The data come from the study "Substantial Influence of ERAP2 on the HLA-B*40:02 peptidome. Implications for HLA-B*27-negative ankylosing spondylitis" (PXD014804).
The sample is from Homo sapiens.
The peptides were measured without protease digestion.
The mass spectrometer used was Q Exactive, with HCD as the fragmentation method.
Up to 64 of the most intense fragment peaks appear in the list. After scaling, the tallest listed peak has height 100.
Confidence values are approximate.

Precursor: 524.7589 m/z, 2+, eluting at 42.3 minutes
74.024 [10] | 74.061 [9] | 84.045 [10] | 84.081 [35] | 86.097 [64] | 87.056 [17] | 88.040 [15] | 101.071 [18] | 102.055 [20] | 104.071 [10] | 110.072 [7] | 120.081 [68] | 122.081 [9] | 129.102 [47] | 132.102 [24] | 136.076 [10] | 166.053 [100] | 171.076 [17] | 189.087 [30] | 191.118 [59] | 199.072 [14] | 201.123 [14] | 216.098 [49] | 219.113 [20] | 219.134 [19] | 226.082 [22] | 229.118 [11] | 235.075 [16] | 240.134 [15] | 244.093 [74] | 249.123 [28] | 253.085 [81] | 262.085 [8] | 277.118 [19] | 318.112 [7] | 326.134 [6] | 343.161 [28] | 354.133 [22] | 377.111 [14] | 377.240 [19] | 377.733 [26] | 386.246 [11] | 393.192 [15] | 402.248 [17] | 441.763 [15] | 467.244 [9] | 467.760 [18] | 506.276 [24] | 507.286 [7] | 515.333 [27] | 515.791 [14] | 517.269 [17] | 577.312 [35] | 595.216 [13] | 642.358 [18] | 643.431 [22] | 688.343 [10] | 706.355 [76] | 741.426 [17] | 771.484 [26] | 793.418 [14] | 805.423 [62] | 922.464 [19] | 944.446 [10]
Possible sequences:
1. NEVEALRAM[Oxidation] (confident, 99%)
Calculated monoisotopic mass: 1047.5019 Da; Mass error: +1.3 ppm; Matched intensity: 41%; Bonds covered: 6 of 8; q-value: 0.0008
Peak labels:
74.024 [10] [n/a] | 74.061 [9] [n/a] | 84.045 [10] [Imm-E-H2O] | 84.081 [35] [n/a] | 86.097 [64] [Imm-L/I] | 87.056 [17] [a1] | 88.040 [15] [n/a] | 101.071 [18] [n/a] | 102.055 [20] [Imm-E] | 104.071 [10] [n/a] | 110.072 [7] [n/a] | 120.081 [68] [n/a] | 122.081 [9] [n/a] | 129.102 [47] [n/a] | 132.102 [24] [n/a] | 136.076 [10] [n/a] | 166.053 [100] [y1] | 171.076 [17] [n/a] | 189.087 [30] [n/a] | 191.118 [59] [n/a] | 199.072 [14] [n/a] | 201.123 [14] [n/a] | 216.098 [49] [a2] | 219.113 [20] [n/a] | 219.134 [19] [n/a] | 226.082 [22] [b2-H2O] | 229.118 [11] [n/a] | 235.075 [16] [n/a] | 240.134 [15] [n/a] | 244.093 [74] [b2] | 249.123 [28] [n/a] | 253.085 [81] [n/a] | 262.085 [8] [n/a] | 277.118 [19] [n/a] | 318.112 [7] [n/a] | 326.134 [6] [b3-NH3] | 343.161 [28] [b3] | 354.133 [22] [n/a] | 377.111 [14] [n/a] | 377.240 [19] [n/a] | 377.733 [26] [n/a] | 386.246 [11] [n/a] | 393.192 [15] [y3] | 402.248 [17] [n/a] | 441.763 [15] [n/a] | 467.244 [9] [n/a] | 467.760 [18] [n/a] | 506.276 [24] [y4] | 507.286 [7] [n/a] | 515.333 [27] [n/a] | 515.791 [14] [n/a] | 517.269 [17] [n/a] | 577.312 [35] [y5] | 595.216 [13] [n/a] | 642.358 [18] [y6-CH4SO] | 643.431 [22] [n/a] | 688.343 [10] [y6-H2O] | 706.355 [76] [y6] | 741.426 [17] [y7-CH4SO] | 771.484 [26] [n/a] | 793.418 [14] [n/a] | 805.423 [62] [y7] | 922.464 [19] [n/a] | 944.446 [10] [n/a]